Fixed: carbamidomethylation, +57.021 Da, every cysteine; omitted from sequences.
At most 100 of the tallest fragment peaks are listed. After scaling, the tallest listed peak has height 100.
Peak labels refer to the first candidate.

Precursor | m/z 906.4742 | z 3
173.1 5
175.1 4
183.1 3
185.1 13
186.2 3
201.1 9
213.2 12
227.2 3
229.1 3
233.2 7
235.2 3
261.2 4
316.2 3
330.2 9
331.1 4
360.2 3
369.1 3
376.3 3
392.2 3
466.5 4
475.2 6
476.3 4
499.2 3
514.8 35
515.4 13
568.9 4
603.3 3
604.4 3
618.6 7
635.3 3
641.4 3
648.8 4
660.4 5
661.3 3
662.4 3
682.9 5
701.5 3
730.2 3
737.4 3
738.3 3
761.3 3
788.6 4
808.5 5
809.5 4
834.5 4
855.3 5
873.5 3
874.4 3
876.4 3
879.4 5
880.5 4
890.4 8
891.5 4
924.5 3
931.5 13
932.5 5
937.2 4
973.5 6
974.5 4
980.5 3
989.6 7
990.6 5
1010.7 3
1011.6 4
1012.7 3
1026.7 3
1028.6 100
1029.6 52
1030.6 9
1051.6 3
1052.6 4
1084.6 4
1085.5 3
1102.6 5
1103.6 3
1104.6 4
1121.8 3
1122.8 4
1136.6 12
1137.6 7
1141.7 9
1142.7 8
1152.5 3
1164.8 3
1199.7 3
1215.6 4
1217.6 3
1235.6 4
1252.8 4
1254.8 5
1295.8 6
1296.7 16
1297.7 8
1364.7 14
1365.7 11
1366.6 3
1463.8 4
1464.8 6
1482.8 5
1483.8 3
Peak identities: y1 +R 175.1, y6 660.4, y8 +SS 834.5, y9 +P 931.5, y10 +P 1028.6, y10++ 514.8, y11 +L 1141.7, y12 +L 1254.8, y14 +EV 1482.8, b2 +VL 213.2, b4 +FD 475.2, b6 +PE 701.5, b9 +SGQ 973.5, b10 +Y 1136.6, b11 +V 1235.6, b12 +E 1364.7, b13 +V 1463.8, b11-H2O 1217.6, a2 185.1, y9 M+1 932.5, b9 M+1 974.5, b10 M+1 1137.6, y11 M+1 1142.7, b12 M+1 1365.7, y14 M+1 1483.8
Best candidate: VLFDPESGQYVEVLLPPSSPGPPHR
Estimated confidence: firm
Alternatives: nothing close
Theoretical neutral mass: 2716.3861 Da | Precursor mass error: +5.4 ppm | Explained intensity: 44% | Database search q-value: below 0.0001 | Protein match: Proline-rich basic protein 1 (PROB1, E7EW31) | Position in protein: 904-928 | Measured neutral mass: 2716.401 Da

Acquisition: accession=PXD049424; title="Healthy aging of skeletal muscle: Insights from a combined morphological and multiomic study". Source organism: Homo sapiens. Cleavage enzyme: trypsin. These are HCD spectra acquired on Orbitrap Fusion Lumos. Low-resolution MS/MS; allow 0.5 m/z on fragment masses.